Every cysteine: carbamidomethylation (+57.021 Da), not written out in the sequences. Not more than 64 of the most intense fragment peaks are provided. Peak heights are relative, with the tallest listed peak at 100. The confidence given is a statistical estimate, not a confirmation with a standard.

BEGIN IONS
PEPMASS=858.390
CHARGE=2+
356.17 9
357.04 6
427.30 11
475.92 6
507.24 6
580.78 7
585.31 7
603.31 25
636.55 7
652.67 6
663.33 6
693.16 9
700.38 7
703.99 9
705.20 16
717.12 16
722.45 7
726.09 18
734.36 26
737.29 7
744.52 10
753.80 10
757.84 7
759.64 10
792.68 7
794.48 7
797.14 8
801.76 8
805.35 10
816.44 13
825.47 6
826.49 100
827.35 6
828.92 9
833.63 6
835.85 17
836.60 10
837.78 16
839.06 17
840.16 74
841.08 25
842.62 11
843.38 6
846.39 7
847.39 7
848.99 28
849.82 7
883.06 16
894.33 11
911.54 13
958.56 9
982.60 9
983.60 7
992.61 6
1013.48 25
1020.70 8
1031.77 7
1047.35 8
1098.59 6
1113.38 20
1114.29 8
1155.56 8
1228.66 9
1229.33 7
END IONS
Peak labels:
| m/z | ion |
|---|---|
| 603.31 | y5 |
| 734.36 | y6 +M |
| 805.35 | y7 +A |
| 1013.48 | y9 +HA |
| 507.24 | y9^2 |
| 580.78 | y10^2 +M[Oxidation] |
| 356.17 | b3 +[Acetyl]-AEL |
| 427.30 | b4 +A |
| 840.16 | b7 +EM[Oxidation]H |
| 911.54 | b8 +A |
| 982.60 | b9 +A |
| 1113.38 | b10 +M |
| 585.31 | y5-H2O |
| 841.08 | b7 iso1 |
| 983.60 | b9 iso1 |
| 1114.29 | b10 iso1 |
Sequence: [Acetyl]-AELAEM[Oxidation]HAAMPTTER, firm
Molecular formula: C70H114N20O26S2 | Theoretical neutral mass: 1714.7655 Da | Matched intensity: 34% | Cleavages seen: 8 of 14 | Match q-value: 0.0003 | Protein: Actin-interacting protein 1-2 (KP509_03G102300, A0A8T2V6Q8) | Protein positions: 2-16 | Protein's organism: Ceratopteris richardii

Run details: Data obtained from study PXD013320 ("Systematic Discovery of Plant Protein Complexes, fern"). Sample origin: Ceratopteris richardii. Recorded for this sample: run type: fraction series; material: frond extract; extract: native extract, size exclusion chromatography. Digestion was done with trypsin. Mass spectrometer: Orbitrap Fusion. Fragment tolerance: 0.5 m/z.